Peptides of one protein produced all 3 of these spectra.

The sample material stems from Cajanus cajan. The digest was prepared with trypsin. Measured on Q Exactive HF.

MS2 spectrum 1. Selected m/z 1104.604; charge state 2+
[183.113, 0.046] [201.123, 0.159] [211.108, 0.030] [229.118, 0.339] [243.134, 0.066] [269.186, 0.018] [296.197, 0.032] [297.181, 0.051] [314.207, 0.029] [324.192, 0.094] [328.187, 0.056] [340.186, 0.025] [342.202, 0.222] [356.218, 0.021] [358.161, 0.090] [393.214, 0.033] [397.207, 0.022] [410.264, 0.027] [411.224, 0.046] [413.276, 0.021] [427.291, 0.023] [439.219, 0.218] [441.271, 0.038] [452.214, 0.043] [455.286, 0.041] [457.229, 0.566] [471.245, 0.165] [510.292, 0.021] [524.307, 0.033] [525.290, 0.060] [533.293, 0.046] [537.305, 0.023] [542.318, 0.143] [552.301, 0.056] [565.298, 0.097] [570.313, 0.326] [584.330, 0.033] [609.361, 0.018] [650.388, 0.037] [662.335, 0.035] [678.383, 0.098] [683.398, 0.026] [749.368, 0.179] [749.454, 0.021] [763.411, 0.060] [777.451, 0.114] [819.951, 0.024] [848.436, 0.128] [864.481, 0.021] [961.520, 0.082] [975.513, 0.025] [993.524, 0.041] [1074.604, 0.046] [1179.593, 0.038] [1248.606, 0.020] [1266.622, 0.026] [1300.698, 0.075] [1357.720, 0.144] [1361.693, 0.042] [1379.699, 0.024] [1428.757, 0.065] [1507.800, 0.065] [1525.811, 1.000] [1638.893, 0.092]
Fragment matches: 533.29 y5+ | 662.34 y6+ | 749.37 y7+ | 848.44 y8+ | 961.52 y9+ | 1074.60 y10+ | 1300.70 y12+ | 1357.72 y13+ | 1428.76 y14+ | 1525.81 y15+ | 763.41 y15++ | 1638.89 y16+ | 819.95 y16++ | 229.12 b2+ | 342.20 b3+ | 457.23 b4+ | 570.31 b5+ | 683.40 b6+ | 1507.80 y15-H2O+ | 211.11 b2-H2O+ | 324.19 b3-H2O+ | 439.22 b4-H2O+ | 552.30 b5-H2O+ | 201.12 a2+ | 314.21 a3+ | 542.32 a5+ | 243.13 int EL | 328.19 int VID | 340.19 int PEL | 356.22 int ELL | 397.21 int GPEL | 413.28 int LLVS | 441.27 int VIDI | 452.21 int PAGPE | 455.29 int IDII | 565.30 int PAGPEL
Assignment: EVIDIIPAGPELLVSEGESIK
Probability correct: 99%
Lower-ranked matches: n/a

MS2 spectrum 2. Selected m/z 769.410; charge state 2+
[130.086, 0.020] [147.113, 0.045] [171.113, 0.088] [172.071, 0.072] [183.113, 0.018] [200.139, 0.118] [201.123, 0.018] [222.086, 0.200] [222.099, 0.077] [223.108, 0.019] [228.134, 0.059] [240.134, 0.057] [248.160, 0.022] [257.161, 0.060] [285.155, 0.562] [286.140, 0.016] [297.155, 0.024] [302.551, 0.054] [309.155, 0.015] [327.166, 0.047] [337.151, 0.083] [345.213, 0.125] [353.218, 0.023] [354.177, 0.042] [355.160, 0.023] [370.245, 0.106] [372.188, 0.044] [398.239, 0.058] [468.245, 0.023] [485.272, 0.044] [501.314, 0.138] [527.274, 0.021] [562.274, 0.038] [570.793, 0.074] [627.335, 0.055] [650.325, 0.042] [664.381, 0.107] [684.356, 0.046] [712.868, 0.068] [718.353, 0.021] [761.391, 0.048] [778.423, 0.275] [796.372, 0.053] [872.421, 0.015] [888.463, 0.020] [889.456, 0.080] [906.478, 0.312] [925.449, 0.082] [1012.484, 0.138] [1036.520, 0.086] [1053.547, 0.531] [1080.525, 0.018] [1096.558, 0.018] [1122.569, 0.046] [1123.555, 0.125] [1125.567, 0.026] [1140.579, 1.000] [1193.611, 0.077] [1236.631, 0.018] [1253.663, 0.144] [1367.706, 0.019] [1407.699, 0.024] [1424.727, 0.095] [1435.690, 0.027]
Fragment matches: 147.11 y1+ | 248.16 y2+ | 345.21 y3+ | 501.31 y4+ | 664.38 y5+ | 778.42 y6+ | 906.48 y7+ | 1053.55 y8+ | 527.27 y8++ | 1140.58 y9+ | 570.79 y9++ | 1253.66 y10+ | 627.34 y10++ | 1367.71 y11+ | 684.36 y11++ | 1424.73 y12+ | 712.87 y12++ | 171.11 b2+ | 285.16 b3+ | 398.24 b4+ | 485.27 b5+ | 1193.61 b10+ | 130.09 y1-NH3+ | 761.39 y6-NH3+ | 888.46 y7-H2O+ | 889.46 y7-NH3+ | 1036.52 y8-NH3+ | 1122.57 y9-H2O+ | 1123.56 y9-NH3+ | 562.27 y9-NH3++ | 1236.63 y10-NH3+ | 1407.70 y12-NH3+ | 468.25 b5-NH3+ | 257.16 a3+ | 370.25 a4+ | 172.07 int GN | 183.11 int LS-H2O | 200.14 int NL-CO | 201.12 int LS | 228.13 int NL | 372.19 int GNLS
Assignment: IGNLSFQNYRPTK
Probability correct: 99%
Lower-ranked matches: n/a

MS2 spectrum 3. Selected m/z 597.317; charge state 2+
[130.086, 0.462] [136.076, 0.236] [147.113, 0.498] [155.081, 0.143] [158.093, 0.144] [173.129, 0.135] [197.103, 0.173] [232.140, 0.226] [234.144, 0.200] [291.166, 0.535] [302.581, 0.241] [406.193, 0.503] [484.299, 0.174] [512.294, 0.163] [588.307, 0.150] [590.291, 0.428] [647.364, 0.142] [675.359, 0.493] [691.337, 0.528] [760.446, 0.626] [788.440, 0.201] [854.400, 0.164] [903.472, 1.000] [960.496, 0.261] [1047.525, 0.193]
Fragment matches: 147.11 y1+ | 234.14 y2+ | 291.17 y3+ | 406.19 y4+ | 512.29 b5+ | 675.36 b6+ | 788.44 b7+ | 903.47 b8+ | 960.50 b9+ | 1047.53 b10+ | 130.09 y1-NH3+ | 197.10 b2-NH3+ | 484.30 a5+ | 647.36 a6+ | 760.45 a7+ | 588.31 precursor-H2O++ | 136.08 imm. Y
Assignment: GRGQIYLDGSK
Probability correct: 99%
Lower-ranked matches: n/a

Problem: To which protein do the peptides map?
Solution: Cytochrome f (petA, A0A1D8DAS4).

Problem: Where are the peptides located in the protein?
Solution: IGNLSFQNYRPTK (132-144), GRGQIYLDGSK (190-200), EVIDIIPAGPELLVSEGESIK (237-257).

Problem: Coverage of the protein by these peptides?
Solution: 45 of the 320 residues, or 14%.